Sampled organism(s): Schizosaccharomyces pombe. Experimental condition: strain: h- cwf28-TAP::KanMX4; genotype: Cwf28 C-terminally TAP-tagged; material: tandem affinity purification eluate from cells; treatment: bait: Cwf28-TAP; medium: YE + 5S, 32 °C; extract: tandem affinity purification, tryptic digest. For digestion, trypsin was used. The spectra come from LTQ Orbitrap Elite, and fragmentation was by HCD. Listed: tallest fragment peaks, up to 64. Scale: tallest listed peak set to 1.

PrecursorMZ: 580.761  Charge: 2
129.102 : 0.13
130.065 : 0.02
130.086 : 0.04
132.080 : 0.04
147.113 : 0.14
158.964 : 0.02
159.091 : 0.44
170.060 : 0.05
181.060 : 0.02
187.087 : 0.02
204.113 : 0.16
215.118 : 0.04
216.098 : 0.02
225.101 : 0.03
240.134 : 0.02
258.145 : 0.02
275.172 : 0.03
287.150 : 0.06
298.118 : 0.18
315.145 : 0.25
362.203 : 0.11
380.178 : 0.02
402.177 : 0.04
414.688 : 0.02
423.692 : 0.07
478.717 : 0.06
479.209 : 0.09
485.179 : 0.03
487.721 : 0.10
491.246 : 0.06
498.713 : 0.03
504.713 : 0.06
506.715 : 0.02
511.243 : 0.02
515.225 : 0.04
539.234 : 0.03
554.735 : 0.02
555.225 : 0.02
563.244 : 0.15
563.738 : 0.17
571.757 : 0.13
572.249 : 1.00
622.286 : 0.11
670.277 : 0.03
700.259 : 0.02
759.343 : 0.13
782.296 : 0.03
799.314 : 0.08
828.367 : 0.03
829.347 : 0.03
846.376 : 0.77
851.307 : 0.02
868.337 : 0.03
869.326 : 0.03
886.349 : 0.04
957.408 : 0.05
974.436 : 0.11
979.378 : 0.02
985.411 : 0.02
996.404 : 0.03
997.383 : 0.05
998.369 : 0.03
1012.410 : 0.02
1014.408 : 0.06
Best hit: WQSHMESQK (high)
Theoretical neutral mass: 1159.5080 Da | Share of listed intensity explained: 82% | Species: Schizosaccharomyces pombe
Peak annotations: 129.102: y1-18 | 130.086: y1-17 | 147.113: y1 | 159.091: imm(W) | 216.098: internal QS | 258.145: y2-17 | 275.172: y2 | 287.150: a2 | 298.118: b2-17 | 315.145: b2 | 362.203: y3 | 380.178: y6^2 | 402.177: b3 | 414.688: y7-18^2 | 423.692: y7^2 | 478.717: y8-18^2 | 479.209: y8-17^2 | 485.179: internal SHME | 487.721: y8^2 | 491.246: y4 | 511.243: a4 | 539.234: b4 | 571.757: precursor-18^2 | 572.249: precursor-17^2 | 622.286: y5 | 670.277: b5 | 759.343: y6 | 782.296: b6-17 | 799.314: b6 | 828.367: y7-18 | 829.347: y7-17 | 846.376: y7 | 868.337: b7-18 | 869.326: b7-17 | 886.349: b7 | 957.408: y8-17 | 974.436: y8 | 996.404: b8-18 | 997.383: b8-17 | 1014.408: b8